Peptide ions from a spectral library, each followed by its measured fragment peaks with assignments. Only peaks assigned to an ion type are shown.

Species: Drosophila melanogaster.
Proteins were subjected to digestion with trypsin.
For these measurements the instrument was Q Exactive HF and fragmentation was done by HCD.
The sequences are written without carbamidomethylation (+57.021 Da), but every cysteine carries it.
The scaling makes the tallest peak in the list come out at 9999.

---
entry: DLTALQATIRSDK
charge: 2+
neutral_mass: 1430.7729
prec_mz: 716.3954
masses: [918.498, 790.440, 201.123, 383.192, 1031.584, 229.118, 312.155, 1102.621, 401.204, 719.409, 330.166, 147.113, 602.334, 901.477, 1203.657, 129.103, 130.086, 514.286, 173.092, 551.815, 516.294, 618.357, 145.097, 707.886, 505.272, 286.176, 185.128, 242.149, 707.390, 157.134]
heights: [9999, 8168, 7758, 7392, 6235, 6108, 5283, 4011, 3476, 3454, 3330, 2768, 2602, 2446, 2124, 1808, 1747, 1605, 1589, 1467, 1295, 1217, 964, 932, 922, 893, 529, 509, 500, 464]
ann: ["y8", "y7", "a2", "b4-H2O", "y9", "b2", "b3-H2O", "y10", "b4", "y6", "b3", "y1", "y11^2", "y8-NH3", "y11", "y1-H2O", "y1-NH3", "b5", "int(TA)", "y10^2", "y9^2", "y5", "int(TA-CO)", "parent-NH3^2", "y4", "int(LTA)", "int(AL)", "int(LQ)", "parent-H2O^2", "int(AL-CO)"]
Match confidence: almost certain

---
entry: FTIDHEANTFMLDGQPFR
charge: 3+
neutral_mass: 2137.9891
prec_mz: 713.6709
masses: [604.321, 719.348, 832.431, 963.468, 419.240, 402.212, 1011.451, 175.119, 1176.541, 928.418, 1029.462, 1158.512, 217.136, 249.123, 814.379, 216.098, 221.129, 506.235, 580.267, 743.345, 515.239, 1307.550, 579.759, 506.729, 229.118, 1110.538, 245.130, 201.124, 322.182, 614.299, 231.114, 586.299]
heights: [9999, 8608, 7206, 4982, 4406, 3523, 3039, 2729, 2456, 2361, 2179, 1889, 1877, 1838, 1788, 1787, 1715, 1022, 925, 901, 742, 696, 694, 674, 671, 663, 659, 650, 616, 543, 520, 507]
ann: ["y5", "y6", "y7", "y8", "y3", "y3-NH3", "b9-H2O", "y1", "b10", "b8", "b9", "b10-H2O", "int(ML-CO)", "b2", "b7", "int(NT)", "a2", "b9-H2O^2", "b10-NH3^2", "b6", "b9^2", "b11", "b10-H2O^2", "b9-NH3^2", "int(ID)", "y9", "int(ML)", "int(ID-CO)", "y2", "b5", "b2-H2O", "a5"]
Match confidence: almost certain

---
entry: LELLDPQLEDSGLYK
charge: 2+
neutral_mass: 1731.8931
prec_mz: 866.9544
masses: [243.134, 1149.580, 356.218, 215.139, 1264.611, 567.317, 342.204, 575.294, 924.465, 811.391, 199.180, 682.343, 136.076, 226.118, 1377.682, 227.176, 310.176, 583.272, 471.244, 358.160, 1052.526, 480.280, 1035.505, 129.102, 339.205, 147.113, 468.249, 338.208, 229.118, 201.123, 130.086, 1132.544, 1131.573, 171.112]
heights: [9999, 8554, 3994, 3813, 2130, 1990, 1878, 1708, 1506, 1393, 1171, 959, 940, 911, 887, 867, 802, 793, 777, 715, 370, 355, 355, 348, 338, 328, 312, 291, 263, 239, 236, 219, 202, 178]
ann: ["b2", "y10", "b3", "a2", "y11", "y5", "int(LLD)", "y10^2", "y8", "y7", "int(LL-CO)", "y6", "immonium Y", "int(PQ)", "y12", "int(LL)", "y2", "int(PQLED)", "int(ELLD)", "int(LED)", "y9", "y4", "y9-NH3", "y1-H2O", "int(PQL)", "y1", "int(PQLE)", "b3-H2O", "int(LD)", "int(LD-CO)", "y1-NH3", "y10-NH3", "y10-H2O", "int(GL)"]
Match confidence: almost certain

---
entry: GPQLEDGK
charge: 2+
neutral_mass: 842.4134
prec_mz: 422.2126
masses: [70.066, 86.097, 129.102, 127.087, 147.113, 204.134, 84.081, 101.072, 155.082, 84.045, 130.087, 393.704, 319.162, 561.288, 448.204, 283.141, 102.056]
heights: [9999, 7563, 7275, 6513, 6430, 5786, 5615, 5419, 3174, 3161, 2549, 2241, 2151, 1033, 768, 594, 525]
ann: ["immonium P", "immonium L/I", "y1-H2O", "a2", "y1", "y2", "immonium K-NH3", "immonium Q", "b2", "immonium E-H2O", "y1-NH3", "y7^2", "y3", "y5", "y4", "b3", "immonium E"]
Match confidence: almost certain

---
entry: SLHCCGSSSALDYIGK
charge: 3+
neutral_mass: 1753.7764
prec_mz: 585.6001
masses: [136.076, 595.309, 708.394, 204.135, 129.103, 480.282, 317.219, 147.113, 779.430, 130.087, 392.181, 338.182, 866.457, 173.129, 715.266, 784.291, 802.304, 958.354, 953.487, 300.154, 498.215, 251.102, 279.098, 463.222, 298.097, 201.123]
heights: [9999, 9828, 9540, 9486, 6537, 6498, 6220, 5532, 4819, 4577, 3713, 3537, 3318, 3266, 2959, 2286, 2286, 2121, 1316, 1279, 1186, 1157, 1125, 1112, 1004, 996]
ann: ["immonium Y", "y5", "y6", "y2", "y1-H2O", "y4", "y3", "y1", "y7", "y1-NH3", "int(LDY)", "b3", "y8", "a2", "b6", "b7-H2O", "b7", "b9-H2O", "y9", "int(ALD)", "b4", "int(DY-CO)", "int(DY)", "int(ALDY)", "int(HC)", "b2"]
Match confidence: almost certain